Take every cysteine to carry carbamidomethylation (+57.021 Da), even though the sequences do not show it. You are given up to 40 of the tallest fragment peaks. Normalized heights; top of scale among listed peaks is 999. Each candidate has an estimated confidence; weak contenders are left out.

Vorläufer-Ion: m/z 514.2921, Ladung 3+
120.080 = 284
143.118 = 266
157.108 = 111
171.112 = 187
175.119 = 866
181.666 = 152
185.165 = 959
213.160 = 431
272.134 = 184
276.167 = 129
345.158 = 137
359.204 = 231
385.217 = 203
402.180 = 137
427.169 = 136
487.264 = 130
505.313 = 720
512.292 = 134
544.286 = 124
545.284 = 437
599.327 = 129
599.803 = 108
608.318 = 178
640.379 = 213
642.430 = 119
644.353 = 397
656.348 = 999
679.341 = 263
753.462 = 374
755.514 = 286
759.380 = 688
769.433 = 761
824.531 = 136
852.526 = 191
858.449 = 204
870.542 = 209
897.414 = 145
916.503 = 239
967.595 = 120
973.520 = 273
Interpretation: LVIGANGFLGSHVTR
ID confidence: 99%
Calculated monoisotopic mass: 1539.8522 Da
Error: +1.5 ppm
Explained intensity: 54%
Backbone bonds with an ion: 11 of 14
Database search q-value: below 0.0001
Source protein: Possible oxidoreductase (Rv0139, P96816)
Position in protein: 6-20
Organism: Mycobacterium tuberculosis
Neutral mass: 1539.854 Da
Residues the ladder does not order: L1-V2, G4-A5, H12-V13
Peak assignments:
175.119 → y1
276.167 → y2
512.292 → y4
599.327 → y5
656.348 → y6
769.433 → y7
385.217 → y7++
916.503 → y8
973.520 → y9
487.264 → y9++
544.286 → y10++
608.318 → y12++
213.160 → b2
157.108 → y1-H2O
599.803 → y12-NH3++
185.165 → a2
143.118 → int IG-CO
171.112 → int IG
120.080 → imm F
Apparently also in the isolation window: RDILAALVR, charge 2, m/z 513.82; its peaks: b2 272.134, b6 640.379, y6 642.430, b7 753.462, y7 755.514, b8 852.526, y8 870.542

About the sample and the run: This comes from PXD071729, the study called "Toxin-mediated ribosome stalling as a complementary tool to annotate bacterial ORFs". This one is from Mycobacterium tuberculosis H37Rv. The sample was digested using trypsin. The instrument used was Orbitrap Eclipse.